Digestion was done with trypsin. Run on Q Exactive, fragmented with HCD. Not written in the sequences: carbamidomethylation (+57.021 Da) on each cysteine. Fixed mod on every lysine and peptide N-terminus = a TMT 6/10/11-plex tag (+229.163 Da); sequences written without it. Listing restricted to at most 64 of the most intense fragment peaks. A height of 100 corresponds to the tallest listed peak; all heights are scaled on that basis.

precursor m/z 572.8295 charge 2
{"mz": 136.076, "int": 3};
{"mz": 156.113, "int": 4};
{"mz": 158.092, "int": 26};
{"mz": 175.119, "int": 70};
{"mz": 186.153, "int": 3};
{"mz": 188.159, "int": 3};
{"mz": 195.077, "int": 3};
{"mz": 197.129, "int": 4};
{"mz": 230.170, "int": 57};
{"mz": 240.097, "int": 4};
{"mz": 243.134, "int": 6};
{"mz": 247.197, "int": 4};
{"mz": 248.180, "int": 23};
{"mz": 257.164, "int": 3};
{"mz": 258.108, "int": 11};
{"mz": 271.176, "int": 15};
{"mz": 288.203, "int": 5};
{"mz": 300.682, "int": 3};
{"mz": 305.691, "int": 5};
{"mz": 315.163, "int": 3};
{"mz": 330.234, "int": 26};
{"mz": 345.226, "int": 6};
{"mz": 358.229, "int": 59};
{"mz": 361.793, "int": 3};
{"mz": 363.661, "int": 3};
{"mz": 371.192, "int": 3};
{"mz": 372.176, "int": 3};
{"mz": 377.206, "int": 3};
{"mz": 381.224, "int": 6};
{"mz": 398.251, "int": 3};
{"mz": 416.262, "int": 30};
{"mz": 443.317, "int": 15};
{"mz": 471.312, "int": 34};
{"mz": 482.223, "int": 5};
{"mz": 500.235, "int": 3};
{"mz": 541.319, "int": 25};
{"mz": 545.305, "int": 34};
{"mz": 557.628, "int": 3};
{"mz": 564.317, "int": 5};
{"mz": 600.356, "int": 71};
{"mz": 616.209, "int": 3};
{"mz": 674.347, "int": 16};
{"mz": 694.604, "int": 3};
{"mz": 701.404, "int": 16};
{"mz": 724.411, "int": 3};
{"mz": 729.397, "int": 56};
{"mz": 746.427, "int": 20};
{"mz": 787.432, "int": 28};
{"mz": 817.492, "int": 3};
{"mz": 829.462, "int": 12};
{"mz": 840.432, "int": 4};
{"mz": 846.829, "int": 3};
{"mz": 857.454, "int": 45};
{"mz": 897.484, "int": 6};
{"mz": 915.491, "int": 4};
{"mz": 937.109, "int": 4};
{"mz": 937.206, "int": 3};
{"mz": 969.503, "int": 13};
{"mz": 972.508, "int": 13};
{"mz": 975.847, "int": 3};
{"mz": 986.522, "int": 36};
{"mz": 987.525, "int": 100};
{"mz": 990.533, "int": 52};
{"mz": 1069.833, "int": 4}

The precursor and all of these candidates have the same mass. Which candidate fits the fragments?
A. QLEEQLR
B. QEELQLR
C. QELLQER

Answer: A
Compare the matched b and y ions: 11 for A, 7 for B and 5 for C.

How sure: confident
Peak labels: 158.092 (y1-NH3); 175.119 (y1); 230.170 (whole tag); 240.097 (int(EQ-H2O)); 243.134 (int(LE)); 258.108 (int(EQ)); 271.176 (y2-NH3); 288.203 (y2); 330.234 (a1); 358.229 (b1); 371.192 (int(EQL)); 372.176 (int(LEE)); 398.251 (y3-H2O); 416.262 (y3); 443.317 (a2); 471.312 (b2); 500.235 (int(LEEQ)); 545.305 (y4); 564.317 (p-NH3 2+); 600.356 (b3); 674.347 (y5); 701.404 (a4); 729.397 (b4); 787.432 (y6); 829.462 (a5); 840.432 (b5-NH3); 857.454 (b5)